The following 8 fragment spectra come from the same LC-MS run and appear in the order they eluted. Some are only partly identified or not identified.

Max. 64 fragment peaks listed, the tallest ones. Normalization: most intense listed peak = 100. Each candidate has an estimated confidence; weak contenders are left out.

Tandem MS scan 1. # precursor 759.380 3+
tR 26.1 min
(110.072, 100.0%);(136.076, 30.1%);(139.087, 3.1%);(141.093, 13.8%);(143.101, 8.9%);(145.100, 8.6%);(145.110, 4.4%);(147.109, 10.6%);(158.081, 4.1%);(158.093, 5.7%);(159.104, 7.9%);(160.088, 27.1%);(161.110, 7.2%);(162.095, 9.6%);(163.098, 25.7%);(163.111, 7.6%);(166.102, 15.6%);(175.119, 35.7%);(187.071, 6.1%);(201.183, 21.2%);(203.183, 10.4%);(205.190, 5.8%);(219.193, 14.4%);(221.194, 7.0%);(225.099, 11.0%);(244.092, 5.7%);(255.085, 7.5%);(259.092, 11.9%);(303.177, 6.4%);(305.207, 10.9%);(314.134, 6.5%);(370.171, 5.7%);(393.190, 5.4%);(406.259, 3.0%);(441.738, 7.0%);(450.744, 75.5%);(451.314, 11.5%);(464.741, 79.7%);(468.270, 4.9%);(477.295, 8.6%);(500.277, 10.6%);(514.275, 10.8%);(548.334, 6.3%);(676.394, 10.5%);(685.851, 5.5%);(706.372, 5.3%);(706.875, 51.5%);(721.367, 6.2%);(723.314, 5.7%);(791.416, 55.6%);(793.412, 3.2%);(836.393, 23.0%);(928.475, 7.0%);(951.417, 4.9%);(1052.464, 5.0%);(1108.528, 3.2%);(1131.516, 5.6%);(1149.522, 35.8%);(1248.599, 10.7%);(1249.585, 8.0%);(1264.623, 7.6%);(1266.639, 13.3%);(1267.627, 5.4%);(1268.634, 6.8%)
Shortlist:
- [iTRAQ8plex]-TAAQDHVVPTDLSNEMSR selected as M+1: secure, 99%
Labelled peaks: 110.072 = imm. H; 158.093 = y1-17; 175.119 = y1; 244.092 = internal-QD; 314.134 = internal-PTD; 393.190 = y3; 406.259 = b1; 464.741 = b6^2; 477.295 = b2; 514.275 = b7^2; 548.334 = b3; 676.394 = b4; 723.314 = y6; 791.416 = b5; 836.393 = y7; 928.475 = b6; 951.417 = y8; 1052.464 = y9; 1131.516 = y10-18; 1149.522 = y10

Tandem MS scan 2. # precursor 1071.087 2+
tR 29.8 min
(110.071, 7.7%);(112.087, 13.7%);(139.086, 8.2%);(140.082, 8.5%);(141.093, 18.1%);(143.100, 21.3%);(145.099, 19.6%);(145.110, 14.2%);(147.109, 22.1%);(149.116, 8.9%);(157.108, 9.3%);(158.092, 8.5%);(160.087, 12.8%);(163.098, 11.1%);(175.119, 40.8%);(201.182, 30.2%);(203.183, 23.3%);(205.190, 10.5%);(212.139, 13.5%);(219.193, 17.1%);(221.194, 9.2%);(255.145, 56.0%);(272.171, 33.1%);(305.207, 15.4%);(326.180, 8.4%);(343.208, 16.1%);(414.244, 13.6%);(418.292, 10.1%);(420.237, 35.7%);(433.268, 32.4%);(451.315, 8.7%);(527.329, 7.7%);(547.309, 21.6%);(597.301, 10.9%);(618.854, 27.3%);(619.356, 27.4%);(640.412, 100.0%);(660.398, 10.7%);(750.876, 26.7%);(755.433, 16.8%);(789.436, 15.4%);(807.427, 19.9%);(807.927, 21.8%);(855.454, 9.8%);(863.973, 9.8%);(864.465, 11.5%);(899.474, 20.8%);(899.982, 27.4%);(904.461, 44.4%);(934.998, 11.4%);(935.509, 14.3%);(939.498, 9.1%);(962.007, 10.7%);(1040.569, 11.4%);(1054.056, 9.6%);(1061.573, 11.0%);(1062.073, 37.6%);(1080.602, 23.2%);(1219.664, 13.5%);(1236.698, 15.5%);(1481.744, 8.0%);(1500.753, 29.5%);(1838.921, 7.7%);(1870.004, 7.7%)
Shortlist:
- [iTRAQ8plex]-QNLEDRPVEDLIAAPR selected as M+1: secure, 99%
Labelled peaks: 112.087 = imm. R-17; 157.108 = y1-18; 158.092 = y1-17; 175.119 = y1; 255.145 = y2-17; 272.171 = y2; 326.180 = y3-17; 343.208 = y3; 414.244 = y4; 433.268 = b1; 527.329 = y5; 547.309 = b2; 618.854 = y11^2; 619.356 = y11^2+i; 640.412 = y6; 660.398 = b3; 750.876 = b10^2; 755.433 = y7; 789.436 = b4; 807.427 = b11^2; 807.927 = b11^2+i; 855.454 = b12-17^2; 863.973 = b12^2; 899.474 = b13^2; 899.982 = b13^2+i; 904.461 = b5; 934.998 = b14^2; 1061.573 = precursor-18^2; 1062.073 = precursor-17^2; 1080.602 = y10; 1219.664 = y11-17; 1236.698 = y11; 1500.753 = b10

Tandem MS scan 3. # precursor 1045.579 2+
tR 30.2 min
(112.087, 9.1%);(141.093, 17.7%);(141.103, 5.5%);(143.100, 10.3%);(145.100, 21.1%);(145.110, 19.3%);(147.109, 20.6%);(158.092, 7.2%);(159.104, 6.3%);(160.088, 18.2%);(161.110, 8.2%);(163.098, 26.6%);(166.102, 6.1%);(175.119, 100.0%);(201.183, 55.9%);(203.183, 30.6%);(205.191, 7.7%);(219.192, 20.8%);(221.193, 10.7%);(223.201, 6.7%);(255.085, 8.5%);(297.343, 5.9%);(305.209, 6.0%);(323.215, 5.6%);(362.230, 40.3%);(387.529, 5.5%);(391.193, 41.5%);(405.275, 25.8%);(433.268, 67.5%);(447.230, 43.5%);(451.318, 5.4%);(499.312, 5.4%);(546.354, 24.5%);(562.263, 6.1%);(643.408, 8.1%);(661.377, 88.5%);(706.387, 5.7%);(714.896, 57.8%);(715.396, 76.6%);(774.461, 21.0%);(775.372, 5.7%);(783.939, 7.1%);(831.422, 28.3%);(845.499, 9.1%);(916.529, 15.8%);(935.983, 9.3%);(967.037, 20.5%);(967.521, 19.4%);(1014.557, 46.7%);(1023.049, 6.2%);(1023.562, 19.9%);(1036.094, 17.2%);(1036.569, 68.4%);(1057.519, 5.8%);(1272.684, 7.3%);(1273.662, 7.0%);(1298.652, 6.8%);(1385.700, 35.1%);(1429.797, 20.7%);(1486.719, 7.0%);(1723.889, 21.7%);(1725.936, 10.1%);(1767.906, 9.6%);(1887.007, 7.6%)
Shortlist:
- [iTRAQ8plex]-GAIDIAAVSRPLTESER selected as M+1: secure, 99%
Labelled peaks: 112.087 = imm. R-17; 158.092 = y1-17; 175.119 = y1; 305.209 = tag ion; 362.230 = b1; 391.193 = y3; 405.275 = a2; 433.268 = b2; 546.354 = b3; 661.377 = b4; 706.387 = y13-17^2; 714.896 = y13^2; 715.396 = y13^2+i; 774.461 = b5; 831.422 = y7; 845.499 = b6; 916.529 = b7; 1036.094 = precursor-18^2; 1036.569 = precursor-17^2; 1057.519 = y9-17; 1298.652 = y12-17

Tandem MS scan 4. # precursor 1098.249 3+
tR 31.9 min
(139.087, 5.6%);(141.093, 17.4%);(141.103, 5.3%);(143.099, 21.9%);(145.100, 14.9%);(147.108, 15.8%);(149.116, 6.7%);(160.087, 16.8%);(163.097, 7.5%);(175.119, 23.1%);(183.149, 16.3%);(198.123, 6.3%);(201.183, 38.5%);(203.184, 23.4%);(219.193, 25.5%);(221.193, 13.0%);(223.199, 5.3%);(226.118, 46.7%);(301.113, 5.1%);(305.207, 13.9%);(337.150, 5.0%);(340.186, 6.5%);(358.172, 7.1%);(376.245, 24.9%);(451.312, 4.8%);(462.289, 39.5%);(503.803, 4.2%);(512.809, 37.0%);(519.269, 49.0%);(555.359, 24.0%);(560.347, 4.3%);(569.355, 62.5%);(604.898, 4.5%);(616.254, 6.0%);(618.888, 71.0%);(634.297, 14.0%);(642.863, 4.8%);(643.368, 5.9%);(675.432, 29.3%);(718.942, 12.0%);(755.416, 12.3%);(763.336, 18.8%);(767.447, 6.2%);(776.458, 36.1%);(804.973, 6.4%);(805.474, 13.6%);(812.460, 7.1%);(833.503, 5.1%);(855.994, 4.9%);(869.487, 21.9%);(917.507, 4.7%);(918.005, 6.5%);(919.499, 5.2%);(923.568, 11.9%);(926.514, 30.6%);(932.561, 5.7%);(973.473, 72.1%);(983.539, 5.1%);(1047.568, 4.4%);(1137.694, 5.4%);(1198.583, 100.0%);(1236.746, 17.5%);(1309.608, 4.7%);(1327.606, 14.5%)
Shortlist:
- [iTRAQ8plex]-AK[iTRAQ8plex]DTIVLSN[Deamidated]GENIEPQPIEDAC[Carbamidomethyl]LR selected as M+1: probable, 90%
Labelled peaks: 175.119 = y1; 198.123 = internal-PQ-28; 226.118 = internal-PQ; 301.113 = internal-GEN; 340.186 = internal-IEP; 376.245 = b1; 462.289 = b3^2; 503.803 = b4-18^2; 512.809 = b4^2; 519.269 = y4; 560.347 = b5-18^2; 569.355 = b5^2; 618.888 = b6^2; 634.297 = y5; 675.432 = b7^2; 718.942 = b8^2; 763.336 = y6; 767.447 = b9-18^2; 776.458 = b9^2; 804.973 = b10^2; 805.474 = b10^2+i; 869.487 = b11^2; 917.507 = b12-18^2; 918.005 = b12-17^2; 923.568 = b3; 926.514 = b12^2; 973.473 = y8; 1047.568 = b14^2; 1137.694 = b5; 1198.583 = y10; 1236.746 = b6; 1309.608 = y11-18; 1327.606 = y11

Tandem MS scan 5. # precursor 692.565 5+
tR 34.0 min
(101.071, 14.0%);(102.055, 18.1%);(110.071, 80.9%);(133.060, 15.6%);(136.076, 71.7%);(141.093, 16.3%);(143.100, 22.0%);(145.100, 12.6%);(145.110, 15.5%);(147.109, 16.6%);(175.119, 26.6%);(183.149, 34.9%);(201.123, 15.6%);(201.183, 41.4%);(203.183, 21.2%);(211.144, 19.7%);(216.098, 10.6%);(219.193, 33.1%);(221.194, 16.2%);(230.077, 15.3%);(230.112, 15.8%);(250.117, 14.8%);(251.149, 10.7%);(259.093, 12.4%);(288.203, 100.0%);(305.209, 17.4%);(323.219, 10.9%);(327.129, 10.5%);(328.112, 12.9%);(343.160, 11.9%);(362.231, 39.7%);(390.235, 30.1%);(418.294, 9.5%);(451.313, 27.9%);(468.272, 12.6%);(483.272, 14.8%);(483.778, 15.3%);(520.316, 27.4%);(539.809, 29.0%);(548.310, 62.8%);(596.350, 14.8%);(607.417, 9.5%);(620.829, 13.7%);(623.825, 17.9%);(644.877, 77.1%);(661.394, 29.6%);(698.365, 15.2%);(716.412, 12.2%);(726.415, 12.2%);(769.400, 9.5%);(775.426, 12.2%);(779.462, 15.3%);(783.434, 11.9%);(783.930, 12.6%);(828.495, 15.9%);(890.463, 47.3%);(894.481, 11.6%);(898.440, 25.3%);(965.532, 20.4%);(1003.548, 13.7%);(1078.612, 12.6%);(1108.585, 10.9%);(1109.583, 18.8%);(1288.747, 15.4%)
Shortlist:
- [iTRAQ8plex]-GWINDINETQNTTVNYPIIADGDRK[iTRAQ8plex] selected as M+3: uncertain, 60%
- [iTRAQ8plex]-GWINDINETQN[Deamidated]TTVNYPIIADGDRK[iTRAQ8plex] selected as M+2: outside chance, 20%
- [iTRAQ8plex]-GWINDIN[Deamidated]ETQNTTVNYPIIADGDRK[iTRAQ8plex] selected as M+2: outside chance, 5%
- [iTRAQ8plex]-GWINDINETQNTTVN[Deamidated]YPIIADGDRK[iTRAQ8plex] selected as M+2: outside chance, 5%
The 1 Da shift has two readings: isotope or deamidation.
Labelled peaks, assuming the first: 101.071 = imm. Q; 102.055 = imm. E; 136.076 = imm. Y; 183.149 = internal-PI-28; 201.123 = internal-TV; 211.144 = internal-PI; 216.098 = internal-NT; 230.077 = internal-ND; 230.112 = internal-TQ; 305.209 = tag ion; 343.160 = internal-IND; 362.231 = b1; 390.235 = y4^2; 451.313 = y1; 483.272 = y6^2; 483.778 = y6^2+i; 520.316 = a2; 539.809 = y7^2; 548.310 = b2; 596.350 = y8^2; 607.417 = y2; 644.877 = y9^2; 661.394 = b3; 726.415 = y10^2; 779.462 = y4; 783.434 = y11^2; 783.930 = y11^2+i; 890.463 = b5; 894.481 = y5; 965.532 = y6; 1003.548 = b6; 1078.612 = y7; 1288.747 = y9

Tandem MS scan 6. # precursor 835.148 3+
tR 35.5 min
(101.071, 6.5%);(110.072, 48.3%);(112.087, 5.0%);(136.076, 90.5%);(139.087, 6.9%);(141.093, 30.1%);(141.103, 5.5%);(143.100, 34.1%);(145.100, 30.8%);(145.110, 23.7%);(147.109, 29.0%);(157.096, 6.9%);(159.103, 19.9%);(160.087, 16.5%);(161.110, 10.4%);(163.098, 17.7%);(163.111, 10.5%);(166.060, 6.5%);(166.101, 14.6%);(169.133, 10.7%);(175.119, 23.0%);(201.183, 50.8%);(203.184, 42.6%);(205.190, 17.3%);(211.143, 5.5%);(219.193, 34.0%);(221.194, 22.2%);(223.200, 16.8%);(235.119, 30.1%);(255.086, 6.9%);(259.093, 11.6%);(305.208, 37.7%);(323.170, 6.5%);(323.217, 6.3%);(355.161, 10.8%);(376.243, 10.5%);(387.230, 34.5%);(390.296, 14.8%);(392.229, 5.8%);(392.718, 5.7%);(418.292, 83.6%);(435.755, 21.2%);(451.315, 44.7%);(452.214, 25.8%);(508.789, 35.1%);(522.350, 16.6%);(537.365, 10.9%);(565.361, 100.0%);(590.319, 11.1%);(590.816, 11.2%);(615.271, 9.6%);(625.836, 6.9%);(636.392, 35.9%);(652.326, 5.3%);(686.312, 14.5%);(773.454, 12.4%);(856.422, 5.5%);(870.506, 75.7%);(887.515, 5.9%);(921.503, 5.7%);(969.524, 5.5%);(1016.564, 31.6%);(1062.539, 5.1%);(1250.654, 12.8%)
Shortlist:
- [iTRAQ8plex]-IFPPQEYALGVIPHNAK[iTRAQ8plex] selected as M+1: secure, 99%
Labelled peaks: 101.071 = imm. Q; 110.072 = imm. H; 136.076 = imm. Y; 157.096 = internal-GV; 211.143 = internal-IP; 235.119 = internal-PH; 305.208 = tag ion; 323.170 = internal-PPQ; 355.161 = internal-PQE; 387.230 = y4^2; 390.296 = a1; 418.292 = b1; 435.755 = y5^2; 451.315 = y1; 522.350 = y2; 537.365 = a2; 565.361 = b2; 615.271 = internal-PPQEY; 636.392 = y3; 686.312 = internal-PPQEYA; 773.454 = y4; 870.506 = y5; 887.515 = b5; 969.524 = y15^2; 1016.564 = b6; 1250.654 = b8

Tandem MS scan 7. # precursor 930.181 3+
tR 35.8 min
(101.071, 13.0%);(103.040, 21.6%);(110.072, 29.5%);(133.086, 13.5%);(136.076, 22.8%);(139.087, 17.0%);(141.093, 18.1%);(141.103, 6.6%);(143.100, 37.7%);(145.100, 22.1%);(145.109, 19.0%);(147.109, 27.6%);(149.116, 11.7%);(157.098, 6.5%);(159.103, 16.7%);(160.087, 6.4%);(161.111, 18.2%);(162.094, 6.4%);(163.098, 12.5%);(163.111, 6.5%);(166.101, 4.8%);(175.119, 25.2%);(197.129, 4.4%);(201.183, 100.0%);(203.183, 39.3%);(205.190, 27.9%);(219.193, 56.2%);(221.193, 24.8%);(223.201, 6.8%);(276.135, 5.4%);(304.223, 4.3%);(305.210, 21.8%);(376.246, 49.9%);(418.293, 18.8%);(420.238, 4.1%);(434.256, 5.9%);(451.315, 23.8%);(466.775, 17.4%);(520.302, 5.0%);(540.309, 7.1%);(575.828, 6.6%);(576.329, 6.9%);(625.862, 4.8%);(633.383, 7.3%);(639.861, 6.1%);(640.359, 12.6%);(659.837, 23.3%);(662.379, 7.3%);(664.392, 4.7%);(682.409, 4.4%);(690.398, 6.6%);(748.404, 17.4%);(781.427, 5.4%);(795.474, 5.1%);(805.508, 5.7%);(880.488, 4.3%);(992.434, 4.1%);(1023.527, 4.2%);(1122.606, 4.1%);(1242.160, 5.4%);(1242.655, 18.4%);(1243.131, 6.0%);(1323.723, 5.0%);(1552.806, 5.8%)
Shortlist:
- [iTRAQ8plex]-LYTIHFAQVM[Oxidation]PATIVSQDK[iTRAQ8plex] selected as M+2: probable, 85%
Labelled peaks: 101.071 = imm. Q; 110.072 = imm. H; 136.076 = imm. Y; 305.210 = tag ion; 418.293 = b1; 451.315 = y1; 466.775 = b5^2; 540.309 = b6^2; 575.828 = b7^2; 576.329 = b7^2+i; 639.861 = b8^2; 640.359 = b8^2+i; 664.392 = b3-18; 682.409 = b3; 781.427 = y4

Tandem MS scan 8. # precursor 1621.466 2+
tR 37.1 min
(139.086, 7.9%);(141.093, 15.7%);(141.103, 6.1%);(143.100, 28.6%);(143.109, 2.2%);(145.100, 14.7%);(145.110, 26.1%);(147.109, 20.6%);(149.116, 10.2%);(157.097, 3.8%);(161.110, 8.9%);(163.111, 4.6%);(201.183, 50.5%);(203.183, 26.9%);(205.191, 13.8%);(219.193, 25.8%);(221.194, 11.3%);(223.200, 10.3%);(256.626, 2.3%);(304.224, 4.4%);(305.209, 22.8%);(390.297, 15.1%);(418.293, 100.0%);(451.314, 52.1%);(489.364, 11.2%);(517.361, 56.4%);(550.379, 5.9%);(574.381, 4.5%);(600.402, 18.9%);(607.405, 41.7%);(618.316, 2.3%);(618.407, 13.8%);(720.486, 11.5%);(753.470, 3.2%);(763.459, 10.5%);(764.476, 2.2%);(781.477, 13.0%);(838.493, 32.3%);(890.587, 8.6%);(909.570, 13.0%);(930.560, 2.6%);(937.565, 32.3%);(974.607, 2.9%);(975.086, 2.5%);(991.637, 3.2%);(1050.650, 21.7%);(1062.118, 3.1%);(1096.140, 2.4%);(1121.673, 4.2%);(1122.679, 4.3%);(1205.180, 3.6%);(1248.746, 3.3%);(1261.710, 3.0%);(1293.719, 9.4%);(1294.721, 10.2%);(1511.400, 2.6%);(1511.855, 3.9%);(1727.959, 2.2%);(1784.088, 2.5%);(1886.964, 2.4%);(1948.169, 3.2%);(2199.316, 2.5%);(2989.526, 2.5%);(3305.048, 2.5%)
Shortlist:
- [iTRAQ8plex]-LVTYGVLAGDK[iTRAQ8plex]GPIEQTGLIGVK[iTRAQ8plex] selected as M+1: secure, 98%
Labelled peaks: 157.097 = internal-GV; 305.209 = tag ion; 390.297 = a1; 418.293 = b1; 451.314 = y1; 489.364 = a2; 517.361 = b2; 550.379 = y2; 600.402 = b3-18; 607.405 = y3; 618.407 = b3; 720.486 = y4; 753.470 = a4; 763.459 = b4-18; 781.477 = b4; 838.493 = b5; 890.587 = y6; 909.570 = a6; 937.565 = b6; 974.607 = y13^2; 991.637 = y7; 1050.650 = b7; 1096.140 = y16^2; 1121.673 = b8; 1122.679 = b8+i; 1248.746 = y9; 1293.719 = b10; 1294.721 = b10+i; 1948.169 = y13

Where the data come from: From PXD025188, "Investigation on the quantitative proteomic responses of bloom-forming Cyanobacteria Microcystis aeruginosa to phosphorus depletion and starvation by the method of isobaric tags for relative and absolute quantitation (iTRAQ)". Derived from Microcystis aeruginosa. The proteins had been digested by trypsin. Instrument: Q Exactive HF; fragmentation: HCD.